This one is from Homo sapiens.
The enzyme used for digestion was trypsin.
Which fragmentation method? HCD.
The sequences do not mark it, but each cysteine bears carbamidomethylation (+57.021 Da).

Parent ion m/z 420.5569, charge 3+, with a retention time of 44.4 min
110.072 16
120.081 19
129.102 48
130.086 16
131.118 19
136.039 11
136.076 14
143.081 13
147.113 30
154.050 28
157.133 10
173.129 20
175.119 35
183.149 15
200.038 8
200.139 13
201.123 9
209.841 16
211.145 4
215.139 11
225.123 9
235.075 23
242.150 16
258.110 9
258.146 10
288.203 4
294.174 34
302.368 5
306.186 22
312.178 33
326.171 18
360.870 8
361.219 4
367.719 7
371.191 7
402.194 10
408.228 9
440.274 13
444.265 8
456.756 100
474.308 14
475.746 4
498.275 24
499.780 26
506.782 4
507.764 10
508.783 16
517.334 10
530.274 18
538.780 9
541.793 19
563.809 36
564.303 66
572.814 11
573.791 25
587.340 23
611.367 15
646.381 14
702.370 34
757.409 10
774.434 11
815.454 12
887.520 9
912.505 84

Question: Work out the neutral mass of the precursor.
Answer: Taking the proton mass 1.00728 off the m/z and then multiplying by 3 gives 1258.649 Da.

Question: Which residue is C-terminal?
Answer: Arginine, R.

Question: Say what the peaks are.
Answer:
110.072 → immonium H
120.081 → immonium F
173.129 → a2
175.119 → y1
183.149 → PL-CO internal
201.123 → b2
211.145 → PL internal
235.075 → SM[Oxidation] internal
294.174 → y4^2+
312.178 → y2
326.171 → PLD internal
408.228 → y6^2+
440.274 → y3
456.756 → y7^2+
498.275 → y8-CH4SO^2+
530.274 → y8^2+
541.793 → y9-CH4SO^2+
573.791 → y9^2+
587.340 → y4
702.370 → y5
815.454 → y6
912.505 → y7

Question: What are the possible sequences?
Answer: ISM[Oxidation]PLDFKHR
Probability: 99%

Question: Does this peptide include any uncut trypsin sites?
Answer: 1 in total, after K8.